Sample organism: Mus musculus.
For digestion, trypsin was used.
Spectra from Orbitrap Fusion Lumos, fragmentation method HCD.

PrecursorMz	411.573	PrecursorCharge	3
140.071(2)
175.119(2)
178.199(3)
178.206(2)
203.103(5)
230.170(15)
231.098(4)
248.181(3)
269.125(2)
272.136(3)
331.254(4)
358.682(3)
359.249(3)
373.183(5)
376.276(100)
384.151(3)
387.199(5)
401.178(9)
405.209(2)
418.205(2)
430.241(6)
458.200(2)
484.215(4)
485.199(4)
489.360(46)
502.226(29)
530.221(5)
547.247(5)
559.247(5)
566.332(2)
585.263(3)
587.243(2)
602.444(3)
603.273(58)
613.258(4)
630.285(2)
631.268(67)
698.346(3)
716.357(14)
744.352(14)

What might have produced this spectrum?
TERDELLK[+229.1629] (confidence 0.99)

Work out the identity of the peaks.
376.276: y1 | 489.360: y2 | 602.444: y3 | 566.332: y7^2+ | 231.098: b2 | 387.199: b3 | 502.226: b4 | 631.268: b5 | 744.352: b6 | 359.249: y1-NH3 | 484.215: b4-H2O | 485.199: b4-NH3 | 613.258: b5-H2O | 203.103: a2 | 603.273: a5 | 716.357: a6 | 272.136: internal RD | 401.178: internal ERD | 530.221: internal ERDE | 230.170: intact tag